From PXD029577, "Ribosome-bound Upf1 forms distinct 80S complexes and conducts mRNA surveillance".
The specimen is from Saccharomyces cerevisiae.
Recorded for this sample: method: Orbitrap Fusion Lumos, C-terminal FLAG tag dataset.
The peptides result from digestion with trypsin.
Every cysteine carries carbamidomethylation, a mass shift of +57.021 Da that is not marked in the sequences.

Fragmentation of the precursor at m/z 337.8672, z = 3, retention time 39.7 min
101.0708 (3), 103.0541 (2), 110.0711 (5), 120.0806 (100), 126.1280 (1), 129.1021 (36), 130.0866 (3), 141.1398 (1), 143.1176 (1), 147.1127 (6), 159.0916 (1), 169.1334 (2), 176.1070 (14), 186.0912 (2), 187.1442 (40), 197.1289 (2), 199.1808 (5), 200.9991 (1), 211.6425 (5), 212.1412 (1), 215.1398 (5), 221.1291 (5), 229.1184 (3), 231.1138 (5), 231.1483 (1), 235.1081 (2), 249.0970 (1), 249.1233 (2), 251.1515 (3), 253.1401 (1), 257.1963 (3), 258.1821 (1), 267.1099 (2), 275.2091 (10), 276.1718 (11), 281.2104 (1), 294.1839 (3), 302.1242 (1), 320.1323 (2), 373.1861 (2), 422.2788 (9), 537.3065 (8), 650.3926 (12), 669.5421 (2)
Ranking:
1. FTLLDFKK | 0.99
PTMs: none
Monoisotopic mass: 1010.5801 Da
Precursor mass error: -0.3 ppm
Intensity explained: 81%
Bond coverage: 6 of 7
Measured neutral mass: 1010.580 Da
Stretches of unproven order: F1-T2
Peaks accounted for: 147.1127 y1+, 275.2091 y2+, 422.2788 y3+, 211.6425 y3++, 537.3065 y4+, 650.3926 y5+, 249.1233 b2+, 129.1021 y1-H2O+, 130.0866 y1-NH3+, 257.1963 y2-H2O+, 258.1821 y2-NH3+, 231.1138 b2-H2O+, 221.1291 a2+, 187.1442 TL-CO internal, 197.1289 TL-H2O internal, 215.1398 TL internal, 229.1184 LD internal, 276.1718 FK internal, 120.0806 imm. F